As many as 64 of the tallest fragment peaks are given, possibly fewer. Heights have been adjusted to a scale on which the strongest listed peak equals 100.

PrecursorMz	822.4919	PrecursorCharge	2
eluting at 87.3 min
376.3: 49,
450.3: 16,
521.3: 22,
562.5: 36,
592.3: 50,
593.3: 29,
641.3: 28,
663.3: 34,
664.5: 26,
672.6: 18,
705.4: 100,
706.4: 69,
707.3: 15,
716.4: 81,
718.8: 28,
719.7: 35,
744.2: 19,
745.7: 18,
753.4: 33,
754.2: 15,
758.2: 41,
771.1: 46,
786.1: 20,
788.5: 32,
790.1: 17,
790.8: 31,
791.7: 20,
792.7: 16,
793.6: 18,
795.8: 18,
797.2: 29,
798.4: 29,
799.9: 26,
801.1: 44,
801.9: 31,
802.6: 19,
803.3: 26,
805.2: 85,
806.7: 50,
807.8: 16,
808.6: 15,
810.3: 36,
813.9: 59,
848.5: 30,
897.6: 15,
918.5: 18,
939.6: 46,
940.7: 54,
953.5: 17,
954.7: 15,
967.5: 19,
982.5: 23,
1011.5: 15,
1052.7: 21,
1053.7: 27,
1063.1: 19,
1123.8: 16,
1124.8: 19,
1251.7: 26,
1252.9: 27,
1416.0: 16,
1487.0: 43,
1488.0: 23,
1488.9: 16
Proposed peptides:
* [+229.1629]-YGAALIYTSVK[+229.1629] [99%]
Modifications: a TMT 6/10/11-plex tag on the N-terminus and a TMT 6/10/11-plex tag on K11
Molecular formula: C72[13C]8H128N14[15N]2O20
Theoretical neutral mass: 1642.9700 Da
Mass error: -0.5 ppm
Matched intensity: 20%
Bond coverage: 7 of 10
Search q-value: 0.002
Neutral mass: 1642.969 Da
Identified fragments: {"y1+": 376.3, "b2+": 450.3, "b3+": 521.3, "y8++ or y3+": 562.5, "b4+": 592.3, "y4+": 663.3, "b5+": 705.4, "y6+": 939.6, "y7+": 1052.7, "y10+": 1251.7}

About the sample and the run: The sample is from Homo sapiens. Paired high grade serous ovarian cancer cell lines taken from three patients before and after acquiring platinum resistance were treated with carboplatin (8 and 24 hours) or vehicle, in biological triplicate, and profiled by multiomics to find pathways linked to resistance. These runs are the acetylome of the cell lines, multiplexed as six TMT-10plex groups, each with a pooled bridge channel. Sample conditions: material: cells; health: high grade serous ovarian cancer; extract: acetyl-lysine peptide enrichment (acetylome); multiplexed conditions: cell line pairs (platinum-sensitive and resistant), carboplatin 8 h, 24 h or vehicle, plus bridge channel. Proteolytic enzyme: trypsin. The instrument was Orbitrap Fusion, and the fragmentation method was CID. Fragments were measured at unit resolution, so match them within 0.5 m/z.